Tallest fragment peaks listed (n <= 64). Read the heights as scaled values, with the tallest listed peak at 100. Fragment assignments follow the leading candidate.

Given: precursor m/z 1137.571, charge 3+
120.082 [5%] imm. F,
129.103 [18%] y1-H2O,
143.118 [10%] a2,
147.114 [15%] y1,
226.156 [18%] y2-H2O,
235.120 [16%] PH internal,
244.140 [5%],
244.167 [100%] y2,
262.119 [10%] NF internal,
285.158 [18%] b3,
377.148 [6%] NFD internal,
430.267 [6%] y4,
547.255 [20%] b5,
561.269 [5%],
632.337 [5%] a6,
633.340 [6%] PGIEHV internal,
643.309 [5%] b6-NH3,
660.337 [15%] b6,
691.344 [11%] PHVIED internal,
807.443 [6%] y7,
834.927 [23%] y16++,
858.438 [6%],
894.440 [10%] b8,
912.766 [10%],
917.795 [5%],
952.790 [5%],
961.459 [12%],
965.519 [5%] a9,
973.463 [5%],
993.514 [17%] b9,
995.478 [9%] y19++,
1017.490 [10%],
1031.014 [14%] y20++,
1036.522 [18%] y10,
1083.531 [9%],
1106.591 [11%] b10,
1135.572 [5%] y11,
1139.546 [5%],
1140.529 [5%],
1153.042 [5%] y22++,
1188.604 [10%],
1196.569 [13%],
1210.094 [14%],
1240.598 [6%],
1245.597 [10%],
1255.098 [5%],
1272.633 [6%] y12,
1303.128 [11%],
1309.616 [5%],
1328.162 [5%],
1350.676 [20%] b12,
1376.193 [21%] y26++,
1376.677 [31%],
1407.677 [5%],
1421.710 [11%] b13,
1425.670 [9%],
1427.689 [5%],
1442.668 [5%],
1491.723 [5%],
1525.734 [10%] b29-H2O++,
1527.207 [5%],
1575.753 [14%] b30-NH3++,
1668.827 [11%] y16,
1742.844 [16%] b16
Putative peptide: GINFDLPHVIEDAPSHPGIEHVGGDMFVSVPK, 0.99
Mods: none; Molecular formula: C154H232N40O46S; Explained intensity: 70%; Bond coverage: 16 of 31; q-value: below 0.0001

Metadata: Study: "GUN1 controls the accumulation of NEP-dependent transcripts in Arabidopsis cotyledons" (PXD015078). Source species: Arabidopsis thaliana. The sample: strain: Col-0; genotype: wild type; material: seedlings (cotyledons); treatment: lincomycin; time: 6 days after sowing; extract: soluble protein fraction. The digesting enzyme was trypsin. The instrument in this experiment was Q Exactive.